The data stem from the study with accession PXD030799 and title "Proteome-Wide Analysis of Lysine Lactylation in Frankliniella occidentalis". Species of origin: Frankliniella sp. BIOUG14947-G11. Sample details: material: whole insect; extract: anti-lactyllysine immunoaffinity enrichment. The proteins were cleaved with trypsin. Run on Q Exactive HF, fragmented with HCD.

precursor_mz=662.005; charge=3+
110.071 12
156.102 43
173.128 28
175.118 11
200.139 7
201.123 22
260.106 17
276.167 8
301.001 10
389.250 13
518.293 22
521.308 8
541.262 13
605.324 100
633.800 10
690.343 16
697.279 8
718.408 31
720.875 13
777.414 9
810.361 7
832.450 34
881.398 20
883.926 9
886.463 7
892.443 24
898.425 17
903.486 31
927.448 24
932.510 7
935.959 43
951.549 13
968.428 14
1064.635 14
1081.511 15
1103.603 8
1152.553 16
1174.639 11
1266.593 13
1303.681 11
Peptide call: LSDDLHEAK(lac)ANLSELTR, probability 90%
Modifications: lactylation on K9 | Chemical formula: C83H138N24O32 | Calculated monoisotopic mass: 1982.9909 Da | Intensity explained: 79% | Bonds covered: 15 of 16
Marked peaks:
* 110.071 = immonium H
* 173.128 = a2
* 175.118 = y1
* 201.123 = b2
* 276.167 = y2
* 389.250 = y3
* 518.293 = y4
* 541.262 = b9^2
* 605.324 = y5
* 633.800 = b11^2
* 690.343 = b12^2
* 718.408 = y6
* 720.875 = y12^2
* 777.414 = y13^2
* 810.361 = b7
* 832.450 = y7
* 881.398 = b8
* 883.926 = y15-NH3^2
* 886.463 = y8-NH3
* 892.443 = y15^2
* 903.486 = y8
* 927.448 = y16-NH3^2
* 935.959 = y16^2
* 1081.511 = b9
* 1103.603 = y9
* 1152.553 = b10
* 1174.639 = y10
* 1266.593 = b11
* 1303.681 = y11